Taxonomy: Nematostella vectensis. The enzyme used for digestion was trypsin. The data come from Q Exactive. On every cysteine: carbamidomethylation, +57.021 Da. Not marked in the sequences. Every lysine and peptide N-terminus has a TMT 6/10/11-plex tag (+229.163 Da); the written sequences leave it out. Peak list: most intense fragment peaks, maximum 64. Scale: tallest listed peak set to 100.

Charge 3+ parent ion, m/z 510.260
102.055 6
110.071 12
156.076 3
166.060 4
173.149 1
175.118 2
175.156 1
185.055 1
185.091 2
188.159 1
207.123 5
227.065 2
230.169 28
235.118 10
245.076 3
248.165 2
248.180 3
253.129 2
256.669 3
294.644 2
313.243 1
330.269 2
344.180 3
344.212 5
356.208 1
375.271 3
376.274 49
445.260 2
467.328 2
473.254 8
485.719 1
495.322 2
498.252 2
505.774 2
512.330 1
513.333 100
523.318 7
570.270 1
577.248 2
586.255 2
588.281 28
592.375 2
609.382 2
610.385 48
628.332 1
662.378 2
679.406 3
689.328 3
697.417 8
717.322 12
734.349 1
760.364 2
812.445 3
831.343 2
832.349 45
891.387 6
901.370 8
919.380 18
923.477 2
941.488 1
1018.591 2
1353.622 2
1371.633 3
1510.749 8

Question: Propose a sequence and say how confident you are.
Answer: NEDEDSPHK, probability 99%

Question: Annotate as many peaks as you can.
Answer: 376.274 y1, 513.333 y2, 610.385 y3, 697.417 y4, 812.445 y5, 941.488 y6, 344.212 b1, 473.254 b2, 588.281 b3, 717.322 b4, 832.349 b5, 919.380 b6, 577.248 b8 2+, 495.322 y2-H2O, 592.375 y3-H2O, 679.406 y4-H2O, 923.477 y6-H2O, 570.270 b3-H2O, 901.370 b6-H2O, 445.260 a2, 689.328 a4, 891.387 a6, 185.091 internal SP, 207.123 internal PH-CO, 227.065 internal ED-H2O, 235.118 internal PH, 245.076 internal ED, 102.055 imm. E, 110.071 imm. H, 230.169 tag ion

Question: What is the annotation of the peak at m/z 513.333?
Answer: At m/z 513.333: y2, corresponding to the last 2 residues (HK), charge 1+.

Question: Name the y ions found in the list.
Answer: y1, y2, y3, y4, y5 and y6.